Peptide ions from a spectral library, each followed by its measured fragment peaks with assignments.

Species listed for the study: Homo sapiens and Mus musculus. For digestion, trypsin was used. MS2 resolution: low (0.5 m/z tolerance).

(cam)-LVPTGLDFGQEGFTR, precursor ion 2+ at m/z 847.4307
242.25	1	a2
270.10	2	b2
480.30	2	y4
484.34	2	?
609.40	1	y5
704.02	3	y13-H2O^2
713.11	100	y13^2
713.93	12	?
737.41	1	y6
762.77	2	?
811.77	9	?
812.81	4	?
820.06	27	?
826.90	6	?
829.32	3	?
832.77	11	?
833.87	3	?
837.65	5	?
908.69	1	?
927.77	2	?
941.53	3	y8
942.59	1	y8 isotope
1023.72	1	?
1036.71	2	?
1037.72	1	?
1048.80	1	?
1049.80	1	?
1056.53	3	y9
1057.60	1	?
1129.81	2	?
1146.54	1	?
1226.74	1	?
1424.79	28	y13
1425.77	19	y13 isotope
1426.75	6	?
ID confidence: 0.85